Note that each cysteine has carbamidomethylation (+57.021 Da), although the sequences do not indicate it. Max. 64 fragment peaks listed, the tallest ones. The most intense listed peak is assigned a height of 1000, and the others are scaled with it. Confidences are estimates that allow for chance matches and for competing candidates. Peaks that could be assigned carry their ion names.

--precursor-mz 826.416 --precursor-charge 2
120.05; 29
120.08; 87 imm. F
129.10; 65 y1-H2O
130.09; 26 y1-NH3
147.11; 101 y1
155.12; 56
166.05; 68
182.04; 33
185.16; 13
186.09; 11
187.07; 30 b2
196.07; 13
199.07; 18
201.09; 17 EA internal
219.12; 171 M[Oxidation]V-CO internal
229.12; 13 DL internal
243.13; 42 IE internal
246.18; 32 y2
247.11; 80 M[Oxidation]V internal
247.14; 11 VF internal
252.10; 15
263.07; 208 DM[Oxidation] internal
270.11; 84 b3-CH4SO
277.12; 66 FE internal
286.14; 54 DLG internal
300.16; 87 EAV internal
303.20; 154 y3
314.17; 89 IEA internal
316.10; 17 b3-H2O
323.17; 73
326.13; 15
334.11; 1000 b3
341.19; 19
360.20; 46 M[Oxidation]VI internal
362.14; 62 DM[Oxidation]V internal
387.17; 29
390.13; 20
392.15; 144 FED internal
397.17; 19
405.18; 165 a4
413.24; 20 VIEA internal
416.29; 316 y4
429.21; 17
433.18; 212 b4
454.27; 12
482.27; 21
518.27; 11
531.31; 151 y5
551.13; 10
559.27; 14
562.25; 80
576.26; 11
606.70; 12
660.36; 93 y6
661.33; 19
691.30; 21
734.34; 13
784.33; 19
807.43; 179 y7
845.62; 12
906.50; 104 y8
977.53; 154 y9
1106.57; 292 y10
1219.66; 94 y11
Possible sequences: {"ADM[Oxidation]VIEAVFEDLGVK": "99%"}
Modified residues: oxidation on M3
Chemical formula: C73H118N16O25S
Explained intensity: 86%
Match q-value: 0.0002
Protein match: Trifunctional enzyme subunit alpha, mitochondrial (Hadha, Q8BMS1)
Residues the ladder does not order: A1-D2

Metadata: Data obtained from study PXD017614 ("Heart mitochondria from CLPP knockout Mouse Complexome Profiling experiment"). The sample was obtained from Mus musculus. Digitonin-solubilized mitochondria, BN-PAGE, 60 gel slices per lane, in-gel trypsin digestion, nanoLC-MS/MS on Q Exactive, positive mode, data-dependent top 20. Sample details: material: heart mitochondria; extract: digitonin, BN-PAGE gel slices. Enzyme: trypsin. Acquisition was done on Q Exactive. Multiply charged fragments may be listed at their singly charged m/z, since the data were charge-deconvoluted.